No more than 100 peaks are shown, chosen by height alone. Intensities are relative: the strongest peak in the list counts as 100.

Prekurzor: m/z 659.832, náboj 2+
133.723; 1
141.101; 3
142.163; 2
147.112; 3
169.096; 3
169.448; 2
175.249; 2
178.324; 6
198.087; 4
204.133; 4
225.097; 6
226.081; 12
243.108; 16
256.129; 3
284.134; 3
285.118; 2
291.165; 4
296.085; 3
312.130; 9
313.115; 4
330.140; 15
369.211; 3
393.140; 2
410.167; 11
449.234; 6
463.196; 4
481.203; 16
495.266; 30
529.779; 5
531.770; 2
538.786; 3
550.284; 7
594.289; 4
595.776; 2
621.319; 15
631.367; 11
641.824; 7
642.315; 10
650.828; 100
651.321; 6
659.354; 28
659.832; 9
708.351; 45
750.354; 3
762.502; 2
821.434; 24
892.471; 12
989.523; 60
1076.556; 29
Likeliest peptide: QNSPALSATSASGK
Confidence: 99%
Chemical formula: C53H91N17O22 | Order not fixed by the main ion series: Q1-N2, S10-A11
Ions assigned: [(147.112, "y1"), (204.133, "y2"), (291.165, "y3"), (449.234, "y5"), (550.284, "y6"), (621.319, "y7"), (708.351, "y8"), (821.434, "y9"), (892.471, "y10"), (989.523, "y11"), (495.266, "y11(2+)"), (1076.556, "y12"), (538.786, "y12(2+)"), (243.108, "b2"), (330.140, "b3"), (529.779, "y12-H2O(2+)"), (225.097, "b2-H2O"), (226.081, "b2-NH3"), (312.130, "b3-H2O"), (313.115, "b3-NH3"), (410.167, "b4-NH3"), (481.203, "b5-NH3"), (594.289, "b6-NH3"), (650.828, "p-H2O(2+)"), (651.321, "p-NH3(2+)"), (659.832, "p(2+)"), (141.101, "int(PA-CO)"), (169.096, "int(PA)"), (256.129, "int(SPA)"), (369.211, "int(SPAL)")]

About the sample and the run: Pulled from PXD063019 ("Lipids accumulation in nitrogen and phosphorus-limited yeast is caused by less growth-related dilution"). The study's record names Yarrowia lipolytica and Rhodotorula toruloides. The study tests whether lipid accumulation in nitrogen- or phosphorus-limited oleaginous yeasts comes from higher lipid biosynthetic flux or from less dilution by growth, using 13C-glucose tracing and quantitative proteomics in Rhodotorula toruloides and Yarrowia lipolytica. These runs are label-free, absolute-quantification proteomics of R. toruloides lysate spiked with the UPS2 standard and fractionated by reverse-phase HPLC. Experimental condition: strain: IFO0880; material: cells; method: label-free data-dependent acquisition, Orbitrap Fusion Lumos. The protease used was trypsin. Fragmentation was carried out by HCD.